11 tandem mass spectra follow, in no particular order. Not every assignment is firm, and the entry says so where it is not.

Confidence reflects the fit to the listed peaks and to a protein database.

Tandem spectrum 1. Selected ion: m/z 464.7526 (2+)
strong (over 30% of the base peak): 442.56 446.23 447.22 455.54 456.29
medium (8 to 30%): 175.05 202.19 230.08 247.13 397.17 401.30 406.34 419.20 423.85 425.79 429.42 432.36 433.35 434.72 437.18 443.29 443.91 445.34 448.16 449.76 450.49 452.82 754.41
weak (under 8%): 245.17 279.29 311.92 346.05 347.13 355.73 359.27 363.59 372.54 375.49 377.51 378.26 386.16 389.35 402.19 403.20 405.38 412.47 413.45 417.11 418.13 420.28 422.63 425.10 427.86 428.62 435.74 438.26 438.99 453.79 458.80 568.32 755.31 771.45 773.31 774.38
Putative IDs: no confident match

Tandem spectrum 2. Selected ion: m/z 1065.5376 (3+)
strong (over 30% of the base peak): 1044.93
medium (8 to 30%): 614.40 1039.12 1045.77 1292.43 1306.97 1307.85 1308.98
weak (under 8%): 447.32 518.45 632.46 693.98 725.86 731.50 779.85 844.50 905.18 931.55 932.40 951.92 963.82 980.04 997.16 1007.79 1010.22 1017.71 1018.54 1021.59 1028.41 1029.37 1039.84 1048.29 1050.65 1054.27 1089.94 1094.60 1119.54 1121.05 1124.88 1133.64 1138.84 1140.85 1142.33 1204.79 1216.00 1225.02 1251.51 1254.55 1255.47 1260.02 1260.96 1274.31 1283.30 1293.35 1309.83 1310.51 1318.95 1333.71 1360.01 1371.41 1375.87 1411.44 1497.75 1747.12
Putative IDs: unknown

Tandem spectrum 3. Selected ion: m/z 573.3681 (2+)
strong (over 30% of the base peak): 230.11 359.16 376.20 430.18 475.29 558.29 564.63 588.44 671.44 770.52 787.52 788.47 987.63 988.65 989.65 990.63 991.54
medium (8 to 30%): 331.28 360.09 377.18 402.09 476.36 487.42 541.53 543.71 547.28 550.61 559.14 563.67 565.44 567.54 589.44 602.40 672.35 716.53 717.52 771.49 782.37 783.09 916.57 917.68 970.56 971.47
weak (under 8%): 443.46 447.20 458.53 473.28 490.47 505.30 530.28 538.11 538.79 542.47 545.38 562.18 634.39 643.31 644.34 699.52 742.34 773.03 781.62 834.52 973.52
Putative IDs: no peptide assigned

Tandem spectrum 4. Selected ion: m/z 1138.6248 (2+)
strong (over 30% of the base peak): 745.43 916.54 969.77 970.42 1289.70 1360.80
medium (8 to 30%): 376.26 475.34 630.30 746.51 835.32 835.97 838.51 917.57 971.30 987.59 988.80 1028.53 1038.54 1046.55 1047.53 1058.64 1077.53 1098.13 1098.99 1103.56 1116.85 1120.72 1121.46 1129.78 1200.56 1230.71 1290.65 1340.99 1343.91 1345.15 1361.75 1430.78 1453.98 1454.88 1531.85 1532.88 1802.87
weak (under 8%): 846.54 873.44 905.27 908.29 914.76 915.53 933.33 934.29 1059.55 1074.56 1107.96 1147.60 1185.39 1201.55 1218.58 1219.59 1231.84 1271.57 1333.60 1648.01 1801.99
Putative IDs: unidentified

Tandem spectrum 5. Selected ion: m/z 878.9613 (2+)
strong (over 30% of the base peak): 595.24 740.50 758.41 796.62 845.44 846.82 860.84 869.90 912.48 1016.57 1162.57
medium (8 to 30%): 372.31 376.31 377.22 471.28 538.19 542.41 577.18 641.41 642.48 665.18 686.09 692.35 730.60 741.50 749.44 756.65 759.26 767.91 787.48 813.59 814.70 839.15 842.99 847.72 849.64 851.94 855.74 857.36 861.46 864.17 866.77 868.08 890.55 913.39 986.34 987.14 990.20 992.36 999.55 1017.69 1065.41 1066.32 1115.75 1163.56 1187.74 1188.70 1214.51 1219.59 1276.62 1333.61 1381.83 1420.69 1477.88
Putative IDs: unassigned

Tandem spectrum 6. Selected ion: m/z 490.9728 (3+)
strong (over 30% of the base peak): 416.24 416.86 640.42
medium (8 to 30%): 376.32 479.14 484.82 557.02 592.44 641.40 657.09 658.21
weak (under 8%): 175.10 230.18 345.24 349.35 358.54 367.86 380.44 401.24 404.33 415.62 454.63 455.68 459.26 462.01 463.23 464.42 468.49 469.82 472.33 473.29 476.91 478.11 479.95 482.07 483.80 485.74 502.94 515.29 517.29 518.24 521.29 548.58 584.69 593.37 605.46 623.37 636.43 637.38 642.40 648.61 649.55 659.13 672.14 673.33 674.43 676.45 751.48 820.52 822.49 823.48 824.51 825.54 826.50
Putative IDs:
1. (tmt)-EK(tmt)DPLAALR	70%
Peak identities: 175.10 -> y1; 416.24 -> b3^2; 557.02 -> y8^2 or b6^2; 592.44 -> b7^2; 640.42 -> y6; 641.40 -> y6+i

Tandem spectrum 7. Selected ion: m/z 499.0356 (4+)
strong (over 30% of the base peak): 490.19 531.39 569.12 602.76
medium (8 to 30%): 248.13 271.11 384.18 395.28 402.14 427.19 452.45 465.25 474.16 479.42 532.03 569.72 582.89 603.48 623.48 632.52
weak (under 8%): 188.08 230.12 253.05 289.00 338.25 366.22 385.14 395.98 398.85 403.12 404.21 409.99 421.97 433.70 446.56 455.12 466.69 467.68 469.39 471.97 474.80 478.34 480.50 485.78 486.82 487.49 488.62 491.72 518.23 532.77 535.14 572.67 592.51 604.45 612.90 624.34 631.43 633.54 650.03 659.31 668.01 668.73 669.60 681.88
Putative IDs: no confident match

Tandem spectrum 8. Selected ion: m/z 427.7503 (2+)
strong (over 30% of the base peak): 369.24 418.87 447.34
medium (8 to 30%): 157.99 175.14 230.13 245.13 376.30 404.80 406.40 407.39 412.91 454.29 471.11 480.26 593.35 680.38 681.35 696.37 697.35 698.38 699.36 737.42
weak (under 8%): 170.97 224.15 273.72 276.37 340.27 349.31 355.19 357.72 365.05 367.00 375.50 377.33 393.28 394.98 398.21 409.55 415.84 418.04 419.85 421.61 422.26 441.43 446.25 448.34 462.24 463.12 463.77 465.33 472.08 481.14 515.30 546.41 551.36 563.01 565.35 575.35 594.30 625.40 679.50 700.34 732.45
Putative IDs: unidentified

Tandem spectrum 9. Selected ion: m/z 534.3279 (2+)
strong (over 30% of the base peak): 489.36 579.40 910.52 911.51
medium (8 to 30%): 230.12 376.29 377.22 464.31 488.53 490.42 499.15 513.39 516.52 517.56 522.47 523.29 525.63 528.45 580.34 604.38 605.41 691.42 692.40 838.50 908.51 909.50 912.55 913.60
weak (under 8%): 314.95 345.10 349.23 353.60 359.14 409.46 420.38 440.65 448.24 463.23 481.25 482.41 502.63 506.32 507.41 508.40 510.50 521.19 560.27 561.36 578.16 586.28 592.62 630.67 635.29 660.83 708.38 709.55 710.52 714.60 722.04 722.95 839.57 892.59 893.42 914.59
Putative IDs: none found

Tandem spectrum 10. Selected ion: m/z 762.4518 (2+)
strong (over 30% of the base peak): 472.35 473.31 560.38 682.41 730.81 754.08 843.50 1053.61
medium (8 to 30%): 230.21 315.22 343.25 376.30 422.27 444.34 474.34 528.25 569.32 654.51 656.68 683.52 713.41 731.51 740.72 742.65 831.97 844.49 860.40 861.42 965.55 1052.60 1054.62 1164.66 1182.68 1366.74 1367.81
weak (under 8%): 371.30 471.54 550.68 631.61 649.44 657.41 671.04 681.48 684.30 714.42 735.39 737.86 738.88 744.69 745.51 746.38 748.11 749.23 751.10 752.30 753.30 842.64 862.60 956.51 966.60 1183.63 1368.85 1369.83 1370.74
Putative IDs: no confident match

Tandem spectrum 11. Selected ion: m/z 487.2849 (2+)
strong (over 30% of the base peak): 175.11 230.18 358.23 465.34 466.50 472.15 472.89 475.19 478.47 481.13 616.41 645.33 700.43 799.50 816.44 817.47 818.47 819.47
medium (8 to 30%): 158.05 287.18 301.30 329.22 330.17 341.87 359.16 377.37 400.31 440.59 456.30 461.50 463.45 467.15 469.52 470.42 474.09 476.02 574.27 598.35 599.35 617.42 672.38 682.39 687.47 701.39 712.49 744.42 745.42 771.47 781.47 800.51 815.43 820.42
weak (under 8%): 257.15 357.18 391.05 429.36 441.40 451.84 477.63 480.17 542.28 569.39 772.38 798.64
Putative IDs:
1. (tmt)-GAPSGTVR	90%
Protein: Multiple PDZ domain protein (MPDZ, O75970)
Protein's organism: Homo sapiens
Order taken from the database: P3-S4
Peak identities: 175.11 -> y1; 257.15 -> y2-NH3; 287.18 -> b1; 357.18 -> y3-H2O; 358.23 -> b2; 359.16 -> b2+i; 478.47 -> precursor-H2O^2; 542.28 -> b4; 598.35 -> y6-H2O; 599.35 -> b5; 616.41 -> y6; 617.42 -> y6+i; 672.38 -> a6; 682.39 -> b6-H2O; 687.47 -> y7; 700.43 -> b6; 701.39 -> b6+i; 771.47 -> a7; 781.47 -> b7-H2O; 799.50 -> b7; 800.51 -> b7+i

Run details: Organism: Homo sapiens. The enzyme used for digestion was trypsin. MS instrument: Orbitrap Fusion | fragmentation: CID. Fragment tolerance: 0.5 m/z.